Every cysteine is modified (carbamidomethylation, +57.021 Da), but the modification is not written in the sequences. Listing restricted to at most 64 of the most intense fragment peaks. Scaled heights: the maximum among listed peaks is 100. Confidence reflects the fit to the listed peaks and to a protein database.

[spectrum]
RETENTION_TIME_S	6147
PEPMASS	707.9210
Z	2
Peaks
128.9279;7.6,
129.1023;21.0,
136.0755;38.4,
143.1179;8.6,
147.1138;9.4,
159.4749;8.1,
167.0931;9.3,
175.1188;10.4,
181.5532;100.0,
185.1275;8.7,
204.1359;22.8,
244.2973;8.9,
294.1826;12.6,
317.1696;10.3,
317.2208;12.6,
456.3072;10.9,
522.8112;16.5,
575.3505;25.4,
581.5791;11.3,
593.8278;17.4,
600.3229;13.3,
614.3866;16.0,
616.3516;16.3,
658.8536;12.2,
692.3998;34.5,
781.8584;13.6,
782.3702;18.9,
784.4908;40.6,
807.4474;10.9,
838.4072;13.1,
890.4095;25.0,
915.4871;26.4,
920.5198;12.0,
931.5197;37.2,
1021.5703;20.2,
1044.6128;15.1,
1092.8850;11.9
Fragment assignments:
  147.1138 y1 +K
  204.1359 y2 +G
  317.2208 y3 +L
  614.3866 y6 +SPI
  784.4908 y8 +GL
  931.5197 y9 +M[Oxidation]
  1044.6128 y10 +I
  522.8112 y10^2
  185.1275 b2 +LA
  129.1023 y1-18
Hits:
- LASVIM[Oxidation]GLSPILGK (near certain)
Modifications: oxidation on M6 | Chemical formula: C64H115N15O18S | Calculated mass: 1413.8265 Da | Mass error: +0.7 ppm | Matched intensity: 28% | From protein: Serine/threonine-protein phosphatase 2A 65 kDa regulatory subunit A alpha isoform (Ppp2r1a, Q76MZ3) | Protein positions: 345-358 | Taxon: Mus musculus | Peptide ends: one end was not made by the enzyme | Residues whose order the peaks leave open: L1-A2, S3-V4, G7-L8, S9-I11

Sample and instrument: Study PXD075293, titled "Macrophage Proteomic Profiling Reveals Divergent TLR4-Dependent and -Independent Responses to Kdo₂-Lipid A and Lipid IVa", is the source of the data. The sample was prepared from Mus musculus. Sample details: strain: immortalized bone-marrow-derived macrophages (iBMDM); material: cells; genotype: wild type; treatment: Pam3CSK4 priming then transfected Kdo2-lipid A (double stimulation); time: 6 h priming then 24 h transfection. The proteins underwent trypsin digestion. Instrument used: LTQ Orbitrap Elite. Fragmentation used: HCD.